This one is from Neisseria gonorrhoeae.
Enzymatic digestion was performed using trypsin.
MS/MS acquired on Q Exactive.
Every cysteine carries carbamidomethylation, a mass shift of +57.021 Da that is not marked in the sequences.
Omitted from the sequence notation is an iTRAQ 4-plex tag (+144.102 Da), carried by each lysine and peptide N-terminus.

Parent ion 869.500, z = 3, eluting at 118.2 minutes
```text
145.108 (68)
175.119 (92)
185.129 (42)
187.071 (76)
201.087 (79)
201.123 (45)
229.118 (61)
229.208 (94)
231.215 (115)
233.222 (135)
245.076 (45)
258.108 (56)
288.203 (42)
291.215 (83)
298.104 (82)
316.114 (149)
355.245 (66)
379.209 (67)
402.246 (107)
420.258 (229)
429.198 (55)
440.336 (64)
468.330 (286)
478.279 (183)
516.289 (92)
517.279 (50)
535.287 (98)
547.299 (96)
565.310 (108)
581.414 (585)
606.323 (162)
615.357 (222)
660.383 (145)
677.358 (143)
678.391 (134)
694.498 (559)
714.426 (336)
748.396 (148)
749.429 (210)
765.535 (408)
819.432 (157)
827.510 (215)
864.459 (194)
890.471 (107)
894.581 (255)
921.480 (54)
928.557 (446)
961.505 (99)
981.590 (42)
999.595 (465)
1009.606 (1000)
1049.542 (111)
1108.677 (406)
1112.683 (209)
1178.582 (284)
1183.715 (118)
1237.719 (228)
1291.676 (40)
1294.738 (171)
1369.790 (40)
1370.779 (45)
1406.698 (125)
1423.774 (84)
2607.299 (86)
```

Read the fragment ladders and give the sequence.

For precursor m/z 869.500 and charge 3+: neutral mass 2605.478 Da.

y ladder (C-terminus first), start = water + proton (19.018):
y1 175.119: +156.101 = R
y2 288.203: +113.084 = L/I
y3 402.246: +114.043 = N
y4 516.289: +114.043 = N
y5 615.357: +99.068 = V
y6 714.426: +99.069 = V
y7 827.510: +113.084 = L/I
y8 928.557: +101.047 = T
y9 999.595: +71.038 = A
y10 1112.683: +113.088 = L/I
y11 1183.715: +71.032 = A
y 1369.790: +186.075 = a gap that could be W, or A + D, or E + G
From the end of the y ladder to the whole peptide (MH+): 1236.70 = a stretch that the mass alone does not identify

b ladder, read from the N-terminal end, beginning with a proton (1.007):
b2 355.245: +354.238 = a gap that could be L/I + P, after taking off the terminal +144.10
b3 468.330: +113.085 = L/I
b4 581.414: +113.084 = L/I
b5 694.498: +113.084 = L/I
b6 765.535: +71.037 = A
b7 894.581: +129.046 = E
b8 1009.606: +115.025 = D
b9 1108.677: +99.071 = V
b10 1237.719: +129.042 = E
b11 1294.738: +57.019 = G
b12 1423.774: +129.036 = E

These steps get as far as <gap 354.238>LLLAEDVEGEALATLVVNNLR, leaving the gaps open. Each L may be isoleucine.

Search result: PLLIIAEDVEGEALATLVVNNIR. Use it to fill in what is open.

[iTRAQ4plex]-PL accounts for the 354.238 gap (calc. 354.239).
Calculated mass 2605.481 Da; observed 2605.478 Da.

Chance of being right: 99%
Fragment annotation: 175.12 = y1+, 288.20 = y2+, 402.25 = y3+, 516.29 = y4+, 615.36 = y5+, 714.43 = y6+, 827.51 = y7+, 928.56 = y8+, 999.60 = y9+, 1112.68 = y10+, 1183.72 = y11+, 1369.79 = y13+, 921.48 = y17++, 355.25 = b2+, 468.33 = b3+, 581.41 = b4+, 694.50 = b5+, 765.54 = b6+, 894.58 = b7+, 1009.61 = b8+, 1108.68 = b9+, 1237.72 = b10+, 1294.74 = b11+, 1423.77 = b12+, 981.59 = y9-H2O+, 440.34 = a3+, 185.13 = internal IA, 187.07 = internal EG, 201.09 = internal AE, 201.12 = internal VE-CO, 229.12 = internal VE, 245.08 = internal ED, 258.11 = internal GEA, 298.10 = internal AED-H2O, 316.11 = internal AED, 429.20 = internal IAED, 145.11 = whole tag